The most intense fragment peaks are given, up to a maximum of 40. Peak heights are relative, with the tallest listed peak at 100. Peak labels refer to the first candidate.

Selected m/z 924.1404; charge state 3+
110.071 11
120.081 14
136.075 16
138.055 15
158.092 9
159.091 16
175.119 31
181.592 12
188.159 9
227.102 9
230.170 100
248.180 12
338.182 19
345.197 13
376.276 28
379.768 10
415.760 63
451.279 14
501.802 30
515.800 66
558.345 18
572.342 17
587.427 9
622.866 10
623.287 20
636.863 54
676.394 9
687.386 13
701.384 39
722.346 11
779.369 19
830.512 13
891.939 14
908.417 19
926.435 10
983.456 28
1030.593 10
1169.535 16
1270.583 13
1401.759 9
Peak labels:
  175.12 y1 +R
  338.18 y2 +Y
  722.35 y6
  779.37 y7 +G
  926.44 y8 +F
  983.46 y9 +G
  1169.54 y10 +W
  1270.58 y11 +T
  587.43 b1 +[TMT6plex]-K[TMT6plex]
  830.51 b3 +QD
  415.76 b3(2+)
  451.28 b4(2+) +A
  1030.59 b5 +E
  515.80 b5(2+)
  572.34 b6(2+) +L
  636.86 b7(2+) +E
  1401.76 b8 +E
  701.38 b8(2+)
  158.09 y1-NH3
  908.42 y8-H2O
  120.08 imm(F)
  136.08 imm(Y)
  159.09 imm(W)
  230.17 cleaved tag
Best hit: [TMT6plex]-K[TMT6plex]QDAELEEVTWGFGPASEYR
Estimated confidence: confident
Also possible: none
PTMs: a TMT 6/10/11-plex tag on the N-terminus and a TMT 6/10/11-plex tag on K1; Monoisotopic mass: 2769.4016 Da; Precursor mass error: -0.8 ppm; Cleavages seen: 15 of 19; Precursor neutral mass: 2769.399 Da; Residues whose order the peaks leave open: Q2-D3, P15-E18

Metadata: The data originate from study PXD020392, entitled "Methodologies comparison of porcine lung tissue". Sample from Sus scrofa domesticus. Sample conditions: material: lung tissue; tmt mix: control and hydrogen sulfide inhalation lung samples; fraction: fraction 4. The proteins underwent trypsin digestion. Fragmentation was carried out by HCD, with Orbitrap Fusion Lumos as the instrument.